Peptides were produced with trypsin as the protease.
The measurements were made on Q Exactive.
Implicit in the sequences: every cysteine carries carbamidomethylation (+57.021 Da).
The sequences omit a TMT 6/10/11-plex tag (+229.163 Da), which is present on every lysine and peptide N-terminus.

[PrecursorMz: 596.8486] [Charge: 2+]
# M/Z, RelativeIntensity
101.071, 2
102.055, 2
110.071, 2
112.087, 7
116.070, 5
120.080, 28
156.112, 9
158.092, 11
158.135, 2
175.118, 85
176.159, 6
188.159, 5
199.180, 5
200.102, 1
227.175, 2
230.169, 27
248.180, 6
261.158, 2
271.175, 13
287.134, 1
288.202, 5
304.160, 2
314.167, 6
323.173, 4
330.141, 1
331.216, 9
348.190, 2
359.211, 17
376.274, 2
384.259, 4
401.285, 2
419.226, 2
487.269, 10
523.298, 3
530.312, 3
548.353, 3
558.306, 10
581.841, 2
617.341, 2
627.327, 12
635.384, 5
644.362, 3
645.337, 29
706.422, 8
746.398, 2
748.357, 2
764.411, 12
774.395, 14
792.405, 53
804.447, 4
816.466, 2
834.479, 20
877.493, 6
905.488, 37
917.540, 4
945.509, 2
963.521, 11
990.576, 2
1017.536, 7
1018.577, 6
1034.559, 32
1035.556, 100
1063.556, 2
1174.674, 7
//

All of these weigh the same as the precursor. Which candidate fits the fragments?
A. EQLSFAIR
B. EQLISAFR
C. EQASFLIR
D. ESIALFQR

C, namely EQASFLIR.

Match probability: 0.99
Labelled peaks: {"175.118": "y1+", "792.405": "b5+", "905.488": "b6+", "645.337": "b4+", "120.080": "imm. F", "230.169": "tag ion", "834.479": "y7+", "359.211": "b1+", "774.395": "b5-H2O+", "271.175": "y2-NH3+", "764.411": "a5+", "627.327": "b4-H2O+", "158.092": "y1-NH3+", "558.306": "b3+", "487.269": "b2+", "331.216": "a1+", "706.422": "y6+", "112.087": "imm. R-NH3", "1018.577": "b7+", "877.493": "a6+", "635.384": "y5+", "288.202": "y2+", "199.180": "int(LI-CO)", "384.259": "y3-NH3+", "548.353": "y4+", "530.312": "a3+", "401.285": "y3+", "227.175": "int(LI)", "617.341": "a4+", "261.158": "int(FL)", "348.190": "int(SFL)", "101.071": "imm. Q", "102.055": "imm. E", "990.576": "a7+", "816.466": "y7-H2O+", "419.226": "int(ASFL)", "287.134": "int(QAS)", "200.102": "int(QA)"}